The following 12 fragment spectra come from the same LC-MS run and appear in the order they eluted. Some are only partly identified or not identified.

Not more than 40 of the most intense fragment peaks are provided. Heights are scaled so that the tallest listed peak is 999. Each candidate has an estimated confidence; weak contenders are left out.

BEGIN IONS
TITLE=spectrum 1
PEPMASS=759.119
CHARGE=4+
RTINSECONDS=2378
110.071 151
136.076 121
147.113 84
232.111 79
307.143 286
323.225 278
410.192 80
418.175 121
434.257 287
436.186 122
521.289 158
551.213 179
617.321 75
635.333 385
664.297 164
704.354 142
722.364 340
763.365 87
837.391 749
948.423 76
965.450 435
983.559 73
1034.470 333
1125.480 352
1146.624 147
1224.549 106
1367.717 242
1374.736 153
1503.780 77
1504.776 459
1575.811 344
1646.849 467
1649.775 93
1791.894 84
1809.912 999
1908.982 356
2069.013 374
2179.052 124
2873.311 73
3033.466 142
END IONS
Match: (tmtpro)-ESNSN(deam)QC(cam)VYAAHNSVVIDEC(cam)K(tmtpro)
Match probability: 0.98
Runners-up: n/a
Share of listed intensity explained: 74%
Labelled peaks:
1367.717 → y9
1504.776 → y10
1575.811 → y11
1646.849 → y12
1809.912 → y13
1908.982 → y14
2069.013 → y15
434.257 → b1
521.289 → b2
635.333 → b3
722.364 → b4
837.391 → b5
965.450 → b6
1125.480 → b7
1224.549 → b8
2179.052 → b17
1791.894 → y13-H2O
617.321 → b3-H2O
704.354 → b4-H2O
948.423 → b6-NH3
3033.466 → parent
110.071 → imm. H
136.076 → imm. Y

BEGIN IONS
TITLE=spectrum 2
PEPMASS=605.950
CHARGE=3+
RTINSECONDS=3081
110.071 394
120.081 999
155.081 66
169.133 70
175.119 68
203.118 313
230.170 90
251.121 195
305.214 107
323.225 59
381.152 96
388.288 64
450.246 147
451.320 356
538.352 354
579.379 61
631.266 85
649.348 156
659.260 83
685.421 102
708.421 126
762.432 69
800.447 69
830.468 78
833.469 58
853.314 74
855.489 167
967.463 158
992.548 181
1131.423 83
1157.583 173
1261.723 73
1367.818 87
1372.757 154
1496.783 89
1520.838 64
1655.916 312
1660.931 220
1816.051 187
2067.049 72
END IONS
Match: FMDQHPEMDFSK(tmtpro)
Match probability: 0.90
Runners-up: n/a
Share of listed intensity explained: 49%
Organism: Rattus norvegicus
Labelled peaks:
451.320 → y1
538.352 → y2
685.421 → y3
800.447 → y4
1157.583 → y7
659.260 → b5
1131.423 → b9
251.121 → a2
631.266 → a5
381.152 → internal DQH
110.071 → imm. H
120.081 → imm. F
305.214 → whole tag

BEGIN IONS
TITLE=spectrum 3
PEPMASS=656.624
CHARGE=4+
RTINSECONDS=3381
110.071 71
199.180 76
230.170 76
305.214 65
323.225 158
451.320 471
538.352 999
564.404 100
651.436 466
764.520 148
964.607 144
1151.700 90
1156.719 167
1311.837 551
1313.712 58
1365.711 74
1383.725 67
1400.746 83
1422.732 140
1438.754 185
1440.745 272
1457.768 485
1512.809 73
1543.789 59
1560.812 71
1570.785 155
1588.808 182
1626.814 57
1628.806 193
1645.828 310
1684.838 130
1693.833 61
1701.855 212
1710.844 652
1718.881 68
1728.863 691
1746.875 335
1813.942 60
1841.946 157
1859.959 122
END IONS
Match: (tmtpro)-QLTHSLGGGTGSGMGTLLISK(tmtpro)
Match probability: 0.99
Runners-up: n/a
Share of listed intensity explained: 64%
Labelled peaks:
451.320 → y1
538.352 → y2
651.436 → y3
764.520 → y4
1313.712 → b11
1400.746 → b12
1457.768 → b13
1588.808 → b14
1645.828 → b15
1746.875 → b16
1859.959 → b17
1383.725 → b12-NH3
1440.745 → b13-NH3
1570.785 → b14-H2O
1628.806 → b15-NH3
1728.863 → b16-H2O
1841.946 → b17-H2O
1560.812 → a14
1718.881 → a16
110.071 → imm. H
305.214 → whole tag

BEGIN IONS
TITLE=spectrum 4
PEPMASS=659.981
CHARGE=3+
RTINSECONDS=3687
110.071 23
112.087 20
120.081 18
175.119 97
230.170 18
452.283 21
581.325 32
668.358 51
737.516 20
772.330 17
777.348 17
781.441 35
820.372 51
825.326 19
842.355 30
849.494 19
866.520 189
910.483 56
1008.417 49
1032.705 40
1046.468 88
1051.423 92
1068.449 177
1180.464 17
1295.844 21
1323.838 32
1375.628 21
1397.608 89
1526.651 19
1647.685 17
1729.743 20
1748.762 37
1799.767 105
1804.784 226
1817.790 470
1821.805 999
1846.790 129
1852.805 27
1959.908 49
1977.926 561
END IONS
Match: (tmtpro)-FESLEPEMNNQASR, carrying a sodium ion in place of a proton (+21.982 Da) at an undetermined site
Match probability: 0.90
Runners-up: n/a
Organism: Rattus norvegicus
Labelled peaks:
175.119 → y1
820.372 → y7
1068.449 → y9
1397.608 → y12
1526.651 → y13
452.283 → b1
581.325 → b2
668.358 → b3
781.441 → b4
910.483 → b5
1051.423 → y9-NH3
1180.464 → y10-NH3
1977.926 → parent
112.087 → imm. R-NH3
120.081 → imm. F

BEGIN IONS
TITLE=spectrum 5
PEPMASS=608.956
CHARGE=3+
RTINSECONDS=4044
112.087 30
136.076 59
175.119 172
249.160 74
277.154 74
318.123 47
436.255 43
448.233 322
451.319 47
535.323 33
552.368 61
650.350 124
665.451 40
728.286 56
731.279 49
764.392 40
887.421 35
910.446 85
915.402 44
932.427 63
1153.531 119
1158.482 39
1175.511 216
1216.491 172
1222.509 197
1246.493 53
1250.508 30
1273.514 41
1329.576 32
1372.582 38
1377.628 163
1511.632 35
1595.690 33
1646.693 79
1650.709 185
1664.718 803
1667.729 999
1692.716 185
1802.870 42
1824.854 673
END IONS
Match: (tmtpro)-MVDNEAIYDIC(cam)R plus a sodium ion in place of a proton (+21.982 Da), site not determined
Match probability: 0.90
Runners-up: n/a
Labelled peaks:
175.119 → y1
448.233 → y3
910.446 → y7
1175.511 → y9
436.255 → b1
535.323 → b2
650.350 → b3
764.392 → b4
1377.628 → b9
318.123 → y2-NH3
1158.482 → y9-NH3
1273.514 → y10-NH3
1372.582 → y11-NH3
1824.854 → parent
112.087 → imm. R-NH3
136.076 → imm. Y

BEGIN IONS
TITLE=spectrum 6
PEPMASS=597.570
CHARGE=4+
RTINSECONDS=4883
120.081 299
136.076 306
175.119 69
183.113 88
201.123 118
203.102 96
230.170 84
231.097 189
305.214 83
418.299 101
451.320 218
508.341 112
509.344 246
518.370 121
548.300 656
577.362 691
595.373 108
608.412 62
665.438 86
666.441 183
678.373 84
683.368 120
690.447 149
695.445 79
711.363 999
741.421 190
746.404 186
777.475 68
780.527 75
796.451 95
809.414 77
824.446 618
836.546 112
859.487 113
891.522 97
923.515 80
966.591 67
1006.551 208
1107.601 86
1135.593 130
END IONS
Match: (tmtpro)-GADYLVTEVEN(-nh3)GGSLGSK(tmtpro)
Match probability: 0.30
Runners-up: n/a
Labelled peaks:
451.320 → y1
595.373 → y3
1006.551 → y8
1135.593 → y9
548.300 → b3
711.363 → b4
824.446 → b5
923.515 → b6
577.362 → y3-H2O
690.447 → y4-H2O
777.475 → y5-H2O
891.522 → y7-H2O
683.368 → a4
796.451 → a5
183.113 → internal VT-H2O
201.123 → internal VT
203.102 → internal TE-CO
231.097 → internal TE
136.076 → imm. Y
305.214 → whole tag

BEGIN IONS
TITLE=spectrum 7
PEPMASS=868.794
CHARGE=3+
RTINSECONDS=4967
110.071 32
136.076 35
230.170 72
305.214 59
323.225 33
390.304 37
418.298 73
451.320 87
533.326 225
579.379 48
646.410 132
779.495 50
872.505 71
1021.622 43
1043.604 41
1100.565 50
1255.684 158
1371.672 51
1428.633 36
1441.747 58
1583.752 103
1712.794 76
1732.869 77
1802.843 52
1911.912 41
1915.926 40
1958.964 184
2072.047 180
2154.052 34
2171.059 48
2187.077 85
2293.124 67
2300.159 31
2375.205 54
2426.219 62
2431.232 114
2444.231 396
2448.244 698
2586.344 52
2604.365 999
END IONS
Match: (tmtpro)-IDLPEYQGEPDEISIQK(tmtpro), carrying a sodium ion in place of a proton (+21.982 Da) at an undetermined site
Match probability: 0.90
Runners-up: n/a
Organism: Rattus norvegicus
Labelled peaks:
451.320 → y1
579.379 → y2
779.495 → y4
1021.622 → y6
1255.684 → y8
1441.747 → y10
1732.869 → y12
1958.964 → y14
2072.047 → y15
2187.077 → y16
418.298 → b1
533.326 → b2
646.410 → b3
872.505 → b5
1583.752 → b11
1712.794 → b12
2154.052 → b16
390.304 → a1
2604.365 → parent
136.076 → imm. Y
305.214 → whole tag

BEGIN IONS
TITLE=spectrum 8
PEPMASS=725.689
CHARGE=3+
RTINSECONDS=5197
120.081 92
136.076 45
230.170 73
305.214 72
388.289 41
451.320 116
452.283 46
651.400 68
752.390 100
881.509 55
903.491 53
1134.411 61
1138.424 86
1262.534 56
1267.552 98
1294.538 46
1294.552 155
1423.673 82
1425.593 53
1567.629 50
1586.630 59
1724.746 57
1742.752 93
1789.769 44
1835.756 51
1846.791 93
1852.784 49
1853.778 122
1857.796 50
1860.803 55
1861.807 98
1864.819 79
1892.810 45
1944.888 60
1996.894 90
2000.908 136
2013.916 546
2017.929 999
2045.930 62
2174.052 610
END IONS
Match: (tmtpro)-FNADEFEDMVAEK(tmtpro), carrying a sodium ion in place of a proton (+21.982 Da) at an undetermined site
Match probability: 0.90
Runners-up: n/a
Labelled peaks:
451.320 → y1
651.400 → y3
881.509 → y5
1423.673 → y9
452.283 → b1
752.390 → b4
1294.552 → b8
1425.593 → b9
1724.746 → b12
120.081 → imm. F
305.214 → whole tag

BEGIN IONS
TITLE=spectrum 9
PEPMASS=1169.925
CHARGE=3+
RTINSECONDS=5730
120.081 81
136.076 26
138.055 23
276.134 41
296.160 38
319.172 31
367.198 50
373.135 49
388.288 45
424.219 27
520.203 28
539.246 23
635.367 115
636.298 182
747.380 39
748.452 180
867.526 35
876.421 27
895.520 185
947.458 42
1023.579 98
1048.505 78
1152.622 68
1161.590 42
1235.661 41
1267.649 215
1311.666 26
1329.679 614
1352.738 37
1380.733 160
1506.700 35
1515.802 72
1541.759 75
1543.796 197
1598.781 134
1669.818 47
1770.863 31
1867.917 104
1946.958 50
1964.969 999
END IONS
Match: K(tmtpro)SDLFQEDLYPPTAGPDPALTAEEWLSGR
Match probability: 0.99
Runners-up: n/a
Share of listed intensity explained: 93%
Organism: Rattus norvegicus
Labelled peaks:
319.172 → y3
747.380 → y6
876.421 → y7
947.458 → y8
1048.505 → y9
1161.590 → y10
1329.679 → y12
1541.759 → y14
1598.781 → y15
1669.818 → y16
1770.863 → y17
1867.917 → y18
1964.969 → y19
635.367 → b3
748.452 → b4
895.520 → b5
1023.579 → b6
1152.622 → b7
1267.649 → b8
1380.733 → b9
1543.796 → b10
1311.666 → y12-H2O
1946.958 → y19-H2O
867.526 → a5
1352.738 → a9
1515.802 → a10
276.134 → internal FQ
296.160 → internal PPT
367.198 → internal PPTA
373.135 → internal QED
424.219 → internal PPTAG
520.203 → internal FQED
539.246 → internal PTAGPD
120.081 → imm. F
136.076 → imm. Y

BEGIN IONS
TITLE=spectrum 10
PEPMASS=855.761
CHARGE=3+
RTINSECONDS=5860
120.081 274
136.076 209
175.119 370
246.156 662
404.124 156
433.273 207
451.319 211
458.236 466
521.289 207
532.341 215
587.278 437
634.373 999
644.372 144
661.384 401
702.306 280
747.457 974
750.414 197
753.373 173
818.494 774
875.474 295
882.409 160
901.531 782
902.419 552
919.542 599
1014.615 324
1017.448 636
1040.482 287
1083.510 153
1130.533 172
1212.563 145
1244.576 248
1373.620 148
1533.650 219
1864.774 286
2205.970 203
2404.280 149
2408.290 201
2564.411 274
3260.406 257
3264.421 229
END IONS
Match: (tmtpro)-ESIIATLC(cam)ENLDSLDEPDAR
Match probability: 0.99
Runners-up: n/a
Share of listed intensity explained: 66%
Organism: Rattus norvegicus
Labelled peaks:
175.119 → y1
246.156 → y2
458.236 → y4
587.278 → y5
702.306 → y6
902.419 → y8
1017.448 → y9
1130.533 → y10
1244.576 → y11
1373.620 → y12
1533.650 → y13
521.289 → b2
634.373 → b3
747.457 → b4
818.494 → b5
919.542 → b6
901.531 → b6-H2O
1014.615 → b7-H2O
404.124 → internal C(cam)EN

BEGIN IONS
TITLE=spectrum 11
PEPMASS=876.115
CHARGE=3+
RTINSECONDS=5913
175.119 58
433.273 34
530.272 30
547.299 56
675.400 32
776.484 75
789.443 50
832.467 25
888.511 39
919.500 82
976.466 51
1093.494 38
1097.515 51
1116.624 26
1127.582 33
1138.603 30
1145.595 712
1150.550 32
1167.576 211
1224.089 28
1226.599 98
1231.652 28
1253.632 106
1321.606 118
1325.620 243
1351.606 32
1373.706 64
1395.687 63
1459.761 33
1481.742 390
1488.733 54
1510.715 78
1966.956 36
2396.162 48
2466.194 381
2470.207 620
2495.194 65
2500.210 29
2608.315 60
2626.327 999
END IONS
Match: (tmtpro)-QLENVLDDLDPESATLPAGFR plus a sodium ion in place of a proton (+21.982 Da), site not determined
Match probability: 0.90
Runners-up: n/a
Organism: Rattus norvegicus
Labelled peaks:
175.119 → y1
547.299 → y5
832.467 → y8
919.500 → y9
1145.595 → y11
1373.706 → y13
1510.715 → y14
976.466 → y18++
433.273 → b1
675.400 → b3
789.443 → b4
888.511 → b5
1116.624 → b7
1253.632 → b8
1481.742 → b10
1966.956 → b15
530.272 → y5-NH3
1127.582 → y11-H2O
2626.327 → parent

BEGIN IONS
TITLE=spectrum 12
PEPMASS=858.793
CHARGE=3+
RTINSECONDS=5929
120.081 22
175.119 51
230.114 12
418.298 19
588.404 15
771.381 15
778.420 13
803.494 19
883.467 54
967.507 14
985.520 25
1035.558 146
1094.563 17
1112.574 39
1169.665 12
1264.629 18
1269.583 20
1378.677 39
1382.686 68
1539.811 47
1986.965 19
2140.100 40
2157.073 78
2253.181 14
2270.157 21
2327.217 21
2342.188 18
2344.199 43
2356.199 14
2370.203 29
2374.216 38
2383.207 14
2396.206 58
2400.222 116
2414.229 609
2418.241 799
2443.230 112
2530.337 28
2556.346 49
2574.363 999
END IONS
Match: (tmtpro)-LGITNLC(cam)VIGGDGSLTGANLFR plus a sodium ion in place of a proton (+21.982 Da), site not determined
Match probability: 0.40
Runners-up: n/a
Labelled peaks:
175.119 → y1
778.420 → y7
1035.558 → y10
1986.965 → y19
2157.073 → y21
418.298 → b1
588.404 → b3
803.494 → b5
1539.811 → b12
2140.100 → b19
2253.181 → b20
1269.583 → y13-NH3
2383.207 → b21-NH3
2574.363 → parent
120.081 → imm. F

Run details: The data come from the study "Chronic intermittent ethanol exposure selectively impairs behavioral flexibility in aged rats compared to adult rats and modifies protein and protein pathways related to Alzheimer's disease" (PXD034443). Sample from Rattus norvegicus. Sample details: material: hippocampus; time: young adult (8 weeks old at start); tmt mix: ethanol gavage and water gavage rats; fraction: 17. Enzymatic digestion was performed using trypsin. Which instrument? Q Exactive HF.